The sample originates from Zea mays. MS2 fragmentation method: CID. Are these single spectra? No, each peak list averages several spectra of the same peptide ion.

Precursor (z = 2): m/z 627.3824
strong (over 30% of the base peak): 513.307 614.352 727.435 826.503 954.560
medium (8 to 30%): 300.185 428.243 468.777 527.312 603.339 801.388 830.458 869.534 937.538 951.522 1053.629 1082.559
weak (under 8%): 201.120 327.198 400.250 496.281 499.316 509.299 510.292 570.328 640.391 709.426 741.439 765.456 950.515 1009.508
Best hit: SLVQVLTPLQR 0.99
Theoretical neutral mass: 1252.7503 Da | Share of listed intensity explained: 82%
Ions assigned:
513.307 → y4
614.352 → y5
727.435 → y6
826.503 → y7
954.560 → y8
1053.629 → y9
201.120 → b2
300.185 → b3
428.243 → b4
527.312 → b5
640.391 → b6
741.439 → b7
496.281 → y4-NH3
709.426 → y6-H2O
937.538 → y8-NH3
468.777 → y8-H2O(2+)
509.299 → b5-H2O
400.250 → a4
499.316 → a5
327.198 → int VQV